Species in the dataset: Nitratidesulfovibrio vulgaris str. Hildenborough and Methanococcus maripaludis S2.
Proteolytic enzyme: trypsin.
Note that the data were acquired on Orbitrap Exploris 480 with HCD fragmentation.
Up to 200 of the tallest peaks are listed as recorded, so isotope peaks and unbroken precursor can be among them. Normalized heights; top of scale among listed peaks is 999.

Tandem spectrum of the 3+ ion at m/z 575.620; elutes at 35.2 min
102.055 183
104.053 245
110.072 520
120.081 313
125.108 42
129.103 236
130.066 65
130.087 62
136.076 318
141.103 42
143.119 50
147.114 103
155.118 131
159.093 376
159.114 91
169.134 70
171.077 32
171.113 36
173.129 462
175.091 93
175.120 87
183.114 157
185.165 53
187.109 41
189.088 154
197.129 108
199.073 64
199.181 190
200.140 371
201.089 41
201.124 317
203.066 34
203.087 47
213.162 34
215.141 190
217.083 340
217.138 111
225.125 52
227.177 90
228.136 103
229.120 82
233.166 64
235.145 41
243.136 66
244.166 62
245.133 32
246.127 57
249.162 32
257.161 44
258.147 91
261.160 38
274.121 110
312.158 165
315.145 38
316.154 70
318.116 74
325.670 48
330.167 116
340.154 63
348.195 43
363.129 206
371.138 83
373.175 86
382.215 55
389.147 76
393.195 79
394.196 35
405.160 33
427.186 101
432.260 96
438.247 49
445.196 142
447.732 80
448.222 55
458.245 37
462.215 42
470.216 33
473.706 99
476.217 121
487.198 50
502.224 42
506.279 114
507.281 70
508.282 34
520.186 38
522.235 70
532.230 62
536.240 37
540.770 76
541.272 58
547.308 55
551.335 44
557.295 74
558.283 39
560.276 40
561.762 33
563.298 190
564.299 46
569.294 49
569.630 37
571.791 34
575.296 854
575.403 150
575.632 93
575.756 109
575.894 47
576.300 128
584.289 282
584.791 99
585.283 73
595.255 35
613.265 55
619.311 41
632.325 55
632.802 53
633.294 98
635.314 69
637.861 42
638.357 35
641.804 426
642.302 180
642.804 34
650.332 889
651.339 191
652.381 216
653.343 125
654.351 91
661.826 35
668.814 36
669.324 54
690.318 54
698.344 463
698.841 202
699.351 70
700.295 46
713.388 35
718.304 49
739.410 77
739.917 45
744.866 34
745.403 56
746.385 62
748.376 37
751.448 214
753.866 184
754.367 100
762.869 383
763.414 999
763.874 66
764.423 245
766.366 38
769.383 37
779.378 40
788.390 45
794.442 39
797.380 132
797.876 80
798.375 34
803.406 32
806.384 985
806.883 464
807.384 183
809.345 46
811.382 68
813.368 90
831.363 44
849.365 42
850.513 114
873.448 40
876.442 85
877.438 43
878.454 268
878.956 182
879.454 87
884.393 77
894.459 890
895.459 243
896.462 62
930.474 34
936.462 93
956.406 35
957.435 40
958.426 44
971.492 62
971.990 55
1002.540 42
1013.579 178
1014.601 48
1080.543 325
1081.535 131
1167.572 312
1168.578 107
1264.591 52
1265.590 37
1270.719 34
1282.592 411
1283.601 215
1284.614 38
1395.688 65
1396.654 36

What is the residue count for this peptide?
A total of 14 residues.

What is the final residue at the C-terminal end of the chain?
K (lysine).

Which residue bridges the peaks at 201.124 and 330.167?
The distance between the peaks is 129.043, which fits the residue mass of glutamate (E), 129.043.

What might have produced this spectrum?
- LSEIDSWMLSMREK (confident, 99%)

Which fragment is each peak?
102.06 imm(E), 104.05 imm(M), 129.10 y1-H2O, 130.07 y2-NH3++, 130.09 y1-NH3, 147.11 y1, 159.09 imm(W), 173.13 a2, 183.11 b2-H2O, 189.09 int. SE-CO, 199.07 int. SE-H2O, 201.12 b2, 203.07 int. DS, 215.14 int. EI-CO, 217.08 int. SE, 217.14 int. ML-CO, 225.13 int. EI-H2O, 229.12 int. ID, 243.14 int. EI, 245.13 int. ML, 246.13 int. SW-CO, 258.15 y2-H2O, 274.12 int. SW, 312.16 b3-H2O, 316.15 int. IDS, 325.67 y5++, 330.17 b3, 371.14 int. DSW-H2O, 382.22 y6++, 389.15 int. DSW, 405.16 int. SWM, 432.26 y3, 445.20 int. SEID, 447.73 y7++, 520.19 int. DSWM, 540.77 y8++, 541.27 y8++ 13C, 558.28 b5, 563.30 y4, 564.30 y4 13C, 584.29 y9++, 584.79 y9++ 13C, 632.33 y5-H2O, 632.80 y10-H2O++, 641.80 y10++, 642.30 y10++ 13C, 642.80 y10++ 13C2, 650.33 y5, 651.34 y5 13C, 698.34 y11++, 698.84 y11++ 13C, 745.40 y6-H2O, 746.39 y6-NH3, 753.87 y12-H2O++, 754.37 y12-H2O++ 13C, 762.87 y12++, 763.41 y6, 764.42 y6 13C, 797.38 y13-H2O++, 797.88 y13-H2O++ 13C, 798.38 y13-H2O++ 13C2, 806.38 y13++, 806.88 y13++ 13C, 807.38 y13++ 13C2, 876.44 y7-H2O, 877.44 y7-H2O 13C, 894.46 y7, 895.46 y7 13C, 896.46 y7 13C2, 1080.54 y8, 1167.57 y9, 1168.58 y9 13C, 1264.59 y10-H2O, 1265.59 y10-H2O 13C, 1282.59 y10, 1283.60 y10 13C, 1284.61 y10 13C2, 1395.69 y11

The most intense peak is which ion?
At m/z 763.414 the ion is y6, which denotes the last 6 residues (LSMREK), charge 1+.

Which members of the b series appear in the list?
b2, b3 and b5.